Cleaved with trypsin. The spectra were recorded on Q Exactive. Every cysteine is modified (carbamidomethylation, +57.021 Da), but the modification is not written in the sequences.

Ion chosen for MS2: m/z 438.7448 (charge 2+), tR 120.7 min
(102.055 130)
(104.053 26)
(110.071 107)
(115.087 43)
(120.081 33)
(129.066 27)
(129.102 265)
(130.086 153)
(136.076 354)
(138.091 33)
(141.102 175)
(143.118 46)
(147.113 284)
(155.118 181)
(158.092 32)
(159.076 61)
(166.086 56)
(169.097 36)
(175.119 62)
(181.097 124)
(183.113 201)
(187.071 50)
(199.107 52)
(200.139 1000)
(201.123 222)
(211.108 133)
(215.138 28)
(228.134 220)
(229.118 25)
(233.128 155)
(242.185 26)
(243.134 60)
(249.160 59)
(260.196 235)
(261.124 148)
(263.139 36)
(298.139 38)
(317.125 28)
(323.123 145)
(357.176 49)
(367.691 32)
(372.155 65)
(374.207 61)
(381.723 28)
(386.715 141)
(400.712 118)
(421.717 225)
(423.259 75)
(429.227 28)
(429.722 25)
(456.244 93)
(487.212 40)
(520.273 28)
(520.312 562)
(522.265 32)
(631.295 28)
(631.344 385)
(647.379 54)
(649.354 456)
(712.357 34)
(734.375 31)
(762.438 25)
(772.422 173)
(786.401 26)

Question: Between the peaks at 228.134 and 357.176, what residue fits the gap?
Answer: A difference of 129.042 is observed; it matches glutamate (E), residue mass 129.043.

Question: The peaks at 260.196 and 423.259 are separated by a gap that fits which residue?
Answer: Measured gap 163.063 versus residue mass 163.063: a match to tyrosine (Y).

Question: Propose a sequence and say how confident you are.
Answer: {"NIEPYLK": 0.99}

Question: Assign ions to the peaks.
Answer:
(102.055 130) [imm. E]
(104.053 26) [unassigned]
(110.071 107) [unassigned]
(115.087 43) [unassigned]
(120.081 33) [unassigned]
(129.066 27) [unassigned]
(129.102 265) [y1-18]
(130.086 153) [y1-17]
(136.076 354) [imm. Y]
(138.091 33) [unassigned]
(141.102 175) [unassigned]
(143.118 46) [unassigned]
(147.113 284) [y1]
(155.118 181) [unassigned]
(158.092 32) [unassigned]
(159.076 61) [unassigned]
(166.086 56) [unassigned]
(169.097 36) [unassigned]
(175.119 62) [unassigned]
(181.097 124) [unassigned]
(183.113 201) [unassigned]
(187.071 50) [unassigned]
(199.107 52) [unassigned]
(200.139 1000) [a2]
(201.123 222) [unassigned]
(211.108 133) [b2-17]
(215.138 28) [internal IE-28]
(228.134 220) [b2]
(229.118 25) [unassigned]
(233.128 155) [internal PY-28]
(242.185 26) [y2-18]
(243.134 60) [internal IE]
(249.160 59) [unassigned]
(260.196 235) [y2]
(261.124 148) [internal PY]
(263.139 36) [unassigned]
(298.139 38) [unassigned]
(317.125 28) [unassigned]
(323.123 145) [unassigned]
(357.176 49) [b3]
(367.691 32) [unassigned]
(372.155 65) [unassigned]
(374.207 61) [internal PYL]
(381.723 28) [y6^2]
(386.715 141) [unassigned]
(400.712 118) [unassigned]
(421.717 225) [unassigned]
(423.259 75) [y3]
(429.227 28) [unassigned]
(429.722 25) [unassigned]
(456.244 93) [unassigned]
(487.212 40) [unassigned]
(520.273 28) [unassigned]
(520.312 562) [y4]
(522.265 32) [unassigned]
(631.295 28) [unassigned]
(631.344 385) [y5-18]
(647.379 54) [unassigned]
(649.354 456) [y5]
(712.357 34) [unassigned]
(734.375 31) [unassigned]
(762.438 25) [y6]
(772.422 173) [unassigned]
(786.401 26) [unassigned]

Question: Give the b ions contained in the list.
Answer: b2 and b3.

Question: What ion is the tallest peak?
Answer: The peak at m/z 200.139 is the ion a2, which here means the first 2 residues (NI), charge 1+, minus CO.

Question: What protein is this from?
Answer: Bm9052 (bma-ttr-17.3, A0A0J9XPB8), residues 80 to 86; the same sequence is also encoded elsewhere (other genes: 1).